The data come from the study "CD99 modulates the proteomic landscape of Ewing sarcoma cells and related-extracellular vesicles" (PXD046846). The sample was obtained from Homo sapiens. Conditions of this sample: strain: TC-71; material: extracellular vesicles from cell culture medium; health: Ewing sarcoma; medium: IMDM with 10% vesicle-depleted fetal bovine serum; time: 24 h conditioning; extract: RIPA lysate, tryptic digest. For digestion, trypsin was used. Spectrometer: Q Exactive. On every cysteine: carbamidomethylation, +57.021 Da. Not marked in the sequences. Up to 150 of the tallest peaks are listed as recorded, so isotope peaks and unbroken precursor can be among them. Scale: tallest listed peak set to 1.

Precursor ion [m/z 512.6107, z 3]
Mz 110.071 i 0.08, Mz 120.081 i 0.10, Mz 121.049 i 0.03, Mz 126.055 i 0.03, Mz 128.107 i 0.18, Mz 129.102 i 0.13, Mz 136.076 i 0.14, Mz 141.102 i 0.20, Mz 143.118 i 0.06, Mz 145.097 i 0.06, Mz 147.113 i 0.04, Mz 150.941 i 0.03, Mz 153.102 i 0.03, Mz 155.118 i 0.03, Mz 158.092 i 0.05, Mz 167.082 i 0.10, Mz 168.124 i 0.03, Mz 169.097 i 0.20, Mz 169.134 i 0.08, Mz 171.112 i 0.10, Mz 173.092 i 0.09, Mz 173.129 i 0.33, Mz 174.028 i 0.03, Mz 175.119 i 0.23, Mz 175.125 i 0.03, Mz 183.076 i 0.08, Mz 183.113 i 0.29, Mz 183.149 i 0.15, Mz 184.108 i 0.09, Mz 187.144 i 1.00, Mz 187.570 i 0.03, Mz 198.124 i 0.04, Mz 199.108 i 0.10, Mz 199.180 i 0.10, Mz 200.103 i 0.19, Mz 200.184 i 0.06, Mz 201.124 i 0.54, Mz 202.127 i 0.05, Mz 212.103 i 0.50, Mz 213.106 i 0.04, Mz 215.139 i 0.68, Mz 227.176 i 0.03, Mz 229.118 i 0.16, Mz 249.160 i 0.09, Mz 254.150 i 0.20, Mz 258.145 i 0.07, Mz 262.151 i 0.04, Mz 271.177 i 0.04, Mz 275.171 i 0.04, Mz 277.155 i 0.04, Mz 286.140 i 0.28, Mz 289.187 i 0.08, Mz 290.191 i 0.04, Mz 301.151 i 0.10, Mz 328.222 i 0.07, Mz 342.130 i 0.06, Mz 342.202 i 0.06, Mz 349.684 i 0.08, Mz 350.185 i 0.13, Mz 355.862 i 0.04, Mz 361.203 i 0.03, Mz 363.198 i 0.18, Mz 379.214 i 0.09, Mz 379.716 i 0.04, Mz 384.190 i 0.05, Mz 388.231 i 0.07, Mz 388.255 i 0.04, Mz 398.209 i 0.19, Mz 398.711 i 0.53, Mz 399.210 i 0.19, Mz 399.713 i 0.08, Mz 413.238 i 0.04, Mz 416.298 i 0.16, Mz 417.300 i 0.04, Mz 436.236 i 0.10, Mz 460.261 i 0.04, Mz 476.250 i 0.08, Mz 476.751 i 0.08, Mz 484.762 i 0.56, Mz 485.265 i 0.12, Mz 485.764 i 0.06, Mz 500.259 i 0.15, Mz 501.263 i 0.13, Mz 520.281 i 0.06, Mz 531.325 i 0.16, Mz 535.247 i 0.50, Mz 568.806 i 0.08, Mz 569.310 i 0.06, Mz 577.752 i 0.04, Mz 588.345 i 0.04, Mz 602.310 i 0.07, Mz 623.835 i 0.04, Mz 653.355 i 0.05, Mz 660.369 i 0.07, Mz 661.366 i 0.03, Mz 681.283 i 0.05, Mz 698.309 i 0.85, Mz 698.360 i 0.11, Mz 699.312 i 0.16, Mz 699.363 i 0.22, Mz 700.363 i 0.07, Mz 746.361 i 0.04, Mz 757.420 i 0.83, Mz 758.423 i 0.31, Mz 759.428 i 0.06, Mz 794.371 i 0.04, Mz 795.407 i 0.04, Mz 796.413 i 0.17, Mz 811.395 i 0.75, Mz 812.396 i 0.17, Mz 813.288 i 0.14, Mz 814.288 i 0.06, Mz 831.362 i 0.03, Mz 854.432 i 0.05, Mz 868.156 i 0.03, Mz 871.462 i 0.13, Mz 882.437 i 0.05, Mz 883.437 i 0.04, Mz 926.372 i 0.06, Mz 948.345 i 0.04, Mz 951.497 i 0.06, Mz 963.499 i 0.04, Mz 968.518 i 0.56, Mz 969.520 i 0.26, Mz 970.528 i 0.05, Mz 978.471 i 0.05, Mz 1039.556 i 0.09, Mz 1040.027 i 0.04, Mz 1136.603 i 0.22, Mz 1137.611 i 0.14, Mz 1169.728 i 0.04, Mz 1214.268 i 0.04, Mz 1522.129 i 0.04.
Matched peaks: 175.119 (y1), 416.298 (y3), 531.325 (y4), 660.369 (y5), 757.420 (y6), 379.214 (y6²⁺), 871.462 (y7), 436.236 (y7²⁺), 968.518 (y8), 484.762 (y8²⁺), 1039.556 (y9), 520.281 (y9²⁺), 1136.603 (y10), 568.806 (y10²⁺), 201.124 (b2), 158.092 (y1-NH3), 854.432 (y7-NH3), 951.497 (y8-NH3), 476.250 (y8-NH3²⁺), 623.835 (y11-H2O²⁺), 183.113 (b2-H2O), 254.150 (b3-H2O), 173.129 (a2), 301.151 (int TAQ), 342.130 (int PED), 202.127 (b2+i), 379.716 (y6²⁺+i), 417.300 (y3+i), 476.751 (y8-NH3²⁺+i), 485.265 (y8²⁺+i), 485.764 (y8²⁺+2i), 569.310 (y10²⁺+i), 758.423 (y6+i), 759.428 (y6+2i), 969.520 (y8+i), 970.528 (y8+2i), 1137.611 (y10+i)
Shortlist:
1. VTAQPAPNPEDLKR, probability 99%
Formula: C66H110N20O22
Precursor error: -0.1 ppm
Matched intensity: 35%
Bonds covered: 10 of 13
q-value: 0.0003
Organism: Bos taurus
Observed mass: 1534.810 Da
Peptide ends: one end was not made by the enzyme